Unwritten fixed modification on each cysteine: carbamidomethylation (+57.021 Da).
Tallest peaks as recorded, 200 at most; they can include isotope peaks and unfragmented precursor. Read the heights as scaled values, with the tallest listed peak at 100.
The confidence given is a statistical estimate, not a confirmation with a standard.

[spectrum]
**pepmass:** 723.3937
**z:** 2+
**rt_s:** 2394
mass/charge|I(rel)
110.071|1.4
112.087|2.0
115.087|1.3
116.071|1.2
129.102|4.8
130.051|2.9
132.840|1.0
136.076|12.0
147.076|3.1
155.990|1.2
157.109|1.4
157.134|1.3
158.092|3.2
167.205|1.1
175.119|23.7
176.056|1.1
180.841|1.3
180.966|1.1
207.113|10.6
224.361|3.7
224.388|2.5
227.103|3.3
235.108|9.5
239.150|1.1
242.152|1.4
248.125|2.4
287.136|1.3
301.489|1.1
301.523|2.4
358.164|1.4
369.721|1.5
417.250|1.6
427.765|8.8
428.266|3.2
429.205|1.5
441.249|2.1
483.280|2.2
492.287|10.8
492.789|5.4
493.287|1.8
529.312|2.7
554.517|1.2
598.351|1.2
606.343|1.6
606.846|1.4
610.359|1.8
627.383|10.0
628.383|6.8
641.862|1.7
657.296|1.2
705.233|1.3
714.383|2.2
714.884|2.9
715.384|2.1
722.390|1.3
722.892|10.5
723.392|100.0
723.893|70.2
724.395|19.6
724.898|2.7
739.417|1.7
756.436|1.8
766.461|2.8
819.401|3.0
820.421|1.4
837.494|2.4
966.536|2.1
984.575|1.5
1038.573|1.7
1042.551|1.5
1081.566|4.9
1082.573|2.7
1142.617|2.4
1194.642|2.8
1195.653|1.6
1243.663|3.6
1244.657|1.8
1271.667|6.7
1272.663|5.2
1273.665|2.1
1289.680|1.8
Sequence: YALDEARPILER - almost certain, 99%
PTMs: none | Calculated monoisotopic mass: 1444.7674 Da | Mass error: +3.7 ppm | Intensity explained: 81% | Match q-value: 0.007 | Precursor neutral mass: 1444.773 Da | Order taken from the database: L3-D4, A6-R7, P8-I9
Assigned peaks:
immonium R-17	112.087
immonium Y	136.076
y1-18	157.109
y1-17	158.092
y1	175.119
a2	207.113
b2	235.108
y2-17	287.136
int. LDE	358.164
y3	417.250
y7(2+)	427.765
y7(2+) M+1	428.266
y8-18(2+)	483.280
y8(2+)	492.287
y8(2+) M+1	492.789
y8(2+) M+2	493.287
y10(2+)	606.343
y10(2+) M+1	606.846
y5-17	610.359
y5	627.383
y5 M+1	628.383
y11(2+)	641.862
precursor-18(2+)	714.383
precursor-17(2+)	714.884
precursor-17(2+) M+1	715.384
precursor(2+)	723.392
precursor(2+) M+1	723.893
precursor(2+) M+2	724.395
precursor(2+) M+3	724.898
y6-17	766.461
b7	819.401
y7-17	837.494
y8-17	966.536
y9-17	1081.566
y9-17 M+1	1082.573
b10	1142.617
y10-17	1194.642
y10-17 M+1	1195.653
b11	1271.667
b11 M+1	1272.663
b11 M+2	1273.665

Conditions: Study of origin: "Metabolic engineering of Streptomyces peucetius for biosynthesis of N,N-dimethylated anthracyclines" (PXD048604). This sample is of Streptomyces peucetius subsp. caesius origin. The protease used was trypsin. The peptide ions were fragmented by HCD; the mass spectrometer was Q Exactive HF.